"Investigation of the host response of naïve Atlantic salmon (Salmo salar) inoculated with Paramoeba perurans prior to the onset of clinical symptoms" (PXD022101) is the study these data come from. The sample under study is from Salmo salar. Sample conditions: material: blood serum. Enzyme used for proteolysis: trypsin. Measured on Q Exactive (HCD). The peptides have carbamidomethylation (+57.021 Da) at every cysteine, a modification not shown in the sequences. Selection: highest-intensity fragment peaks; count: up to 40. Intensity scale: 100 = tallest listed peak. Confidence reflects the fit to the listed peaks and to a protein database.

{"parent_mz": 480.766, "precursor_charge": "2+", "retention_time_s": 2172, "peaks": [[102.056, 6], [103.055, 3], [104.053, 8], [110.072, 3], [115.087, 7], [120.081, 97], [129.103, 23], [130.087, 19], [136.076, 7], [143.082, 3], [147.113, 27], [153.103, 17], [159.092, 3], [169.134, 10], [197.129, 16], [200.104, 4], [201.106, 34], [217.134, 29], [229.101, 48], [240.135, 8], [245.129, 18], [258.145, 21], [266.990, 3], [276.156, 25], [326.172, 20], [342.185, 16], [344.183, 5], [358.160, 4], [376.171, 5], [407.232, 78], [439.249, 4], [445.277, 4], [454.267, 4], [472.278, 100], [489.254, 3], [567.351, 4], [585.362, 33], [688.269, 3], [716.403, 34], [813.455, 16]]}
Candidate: FPMIPVEK (confidence 99%)
Modifications: none
Formula: C46H73N9O11S
Monoisotopic mass: 959.5150 Da
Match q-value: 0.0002
Neutral mass: 959.517 Da
Residues whose order the peaks leave open: P5-V6
Interpreted peaks: 102.06 (E immonium), 104.05 (M immonium), 120.08 (F immonium), 129.10 (y1-H2O), 130.09 (y1-NH3), 147.11 (y1), 169.13 (int(PV-CO)), 197.13 (int(PV)), 201.11 (int(PM-CO)), 217.13 (a2), 229.10 (int(PM)), 245.13 (b2), 258.15 (y2-H2O), 276.16 (y2), 326.17 (int(PVE)), 342.19 (int(PMI)), 358.16 (b3-H2O), 376.17 (b3), 407.23 (y7(2+)), 454.27 (y4-H2O), 472.28 (y4), 489.25 (b4), 567.35 (y5-H2O), 585.36 (y5), 716.40 (y6), 813.46 (y7)